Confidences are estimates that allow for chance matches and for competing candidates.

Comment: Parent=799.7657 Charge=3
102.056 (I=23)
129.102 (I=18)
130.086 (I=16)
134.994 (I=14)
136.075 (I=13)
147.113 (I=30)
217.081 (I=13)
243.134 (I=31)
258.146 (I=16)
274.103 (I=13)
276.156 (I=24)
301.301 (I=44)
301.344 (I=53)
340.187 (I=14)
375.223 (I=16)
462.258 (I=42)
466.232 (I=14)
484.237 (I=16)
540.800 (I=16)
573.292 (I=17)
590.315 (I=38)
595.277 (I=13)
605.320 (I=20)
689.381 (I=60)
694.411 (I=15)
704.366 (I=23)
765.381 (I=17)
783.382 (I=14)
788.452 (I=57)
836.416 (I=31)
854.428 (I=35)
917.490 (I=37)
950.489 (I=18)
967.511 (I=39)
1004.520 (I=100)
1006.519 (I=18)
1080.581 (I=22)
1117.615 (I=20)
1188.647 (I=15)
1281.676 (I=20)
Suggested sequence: EGSPLEGLALLEALSEVVQSVEK
Confidence in the match: 0.99
Runners-up: none found
Formula: C105H177N25O38; Intensity explained: 76%; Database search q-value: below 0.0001; Protein match: Elongator complex protein 1 (Elp1, Q7TT37); Taxon: Mus musculus; Neutral mass: 2396.275 Da; Order taken from the database: E1-S3, P4-L5, E6-L8
Fragment matches: a1 102.056; y1-H2O 129.102; y1-NH3 130.086; y1 147.113; internal SE 217.081; internal LE 243.134; y2-H2O 258.146; b3 274.103; y2 276.156; internal PLE 340.187; y3 375.223; y4 462.258; b5-H2O 466.232; b5 484.237; y5-NH3 573.292; y5 590.315; b6-H2O 595.277; y6 689.381; b8-H2O 765.381; b8 783.382; y7 788.452; b9-H2O 836.416; b9 854.428; y8 917.490; b10 967.511; y9 1004.520; b11 1080.581; y10 1117.615; y11 1188.647

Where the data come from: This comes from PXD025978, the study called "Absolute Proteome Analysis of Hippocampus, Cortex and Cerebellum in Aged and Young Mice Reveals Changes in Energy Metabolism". Sample from Mus musculus. Sample conditions: strain: C57BL/10J; extract: SDS lysate, MED FASP LysC and trypsin digest. Digestion of the proteins employed trypsin. Fragmentation by HCD; spectra measured on Q Exactive HF.